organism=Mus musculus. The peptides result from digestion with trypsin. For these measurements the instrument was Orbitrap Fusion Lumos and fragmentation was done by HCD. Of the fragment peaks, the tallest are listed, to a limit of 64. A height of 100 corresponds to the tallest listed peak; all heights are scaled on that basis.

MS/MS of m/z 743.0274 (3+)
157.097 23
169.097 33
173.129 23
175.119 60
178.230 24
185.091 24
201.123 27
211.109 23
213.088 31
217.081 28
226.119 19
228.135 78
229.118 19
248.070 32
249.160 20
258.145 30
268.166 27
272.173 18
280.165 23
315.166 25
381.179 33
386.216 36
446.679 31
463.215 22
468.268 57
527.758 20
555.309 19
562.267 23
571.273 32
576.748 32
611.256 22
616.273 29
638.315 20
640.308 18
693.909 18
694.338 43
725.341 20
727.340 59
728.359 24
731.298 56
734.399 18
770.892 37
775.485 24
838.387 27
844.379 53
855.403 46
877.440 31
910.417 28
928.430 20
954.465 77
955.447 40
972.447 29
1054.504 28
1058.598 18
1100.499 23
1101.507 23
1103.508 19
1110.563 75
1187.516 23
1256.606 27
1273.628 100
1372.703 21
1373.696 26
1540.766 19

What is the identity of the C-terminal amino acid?
Arginine, symbol R.

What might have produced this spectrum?
VQSC[+57.0215]PDPAVYGVVQSGDHVGR (99%)

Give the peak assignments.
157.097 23 ?
169.097 33 ?
173.129 23 ?
175.119 60 y1
178.230 24 ?
185.091 24 ?
201.123 27 ?
211.109 23 b2-NH3
213.088 31 ?
217.081 28 ?
226.119 19 ?
228.135 78 b2
229.118 19 ?
248.070 32 ?
249.160 20 ?
258.145 30 ?
268.166 27 int PAV
272.173 18 ?
280.165 23 ?
315.166 25 b3
381.179 33 int PDPA
386.216 36 ?
446.679 31 ?
463.215 22 ?
468.268 57 y4
527.758 20 ?
555.309 19 ?
562.267 23 ?
571.273 32 ?
576.748 32 ?
611.256 22 ?
616.273 29 ?
638.315 20 ?
640.308 18 y6
693.909 18 ?
694.338 43 ?
725.341 20 ?
727.340 59 y7
728.359 24 ?
731.298 56 ?
734.399 18 ?
770.892 37 y15 2+
775.485 24 ?
838.387 27 y8-NH3
844.379 53 ?
855.403 46 y8
877.440 31 ?
910.417 28 ?
928.430 20 ?
954.465 77 y9
955.447 40 ?
972.447 29 ?
1054.504 28 ?
1058.598 18 ?
1100.499 23 ?
1101.507 23 ?
1103.508 19 ?
1110.563 75 y11
1187.516 23 ?
1256.606 27 y12-NH3
1273.628 100 y12
1372.703 21 y13
1373.696 26 y13 13C
1540.766 19 y15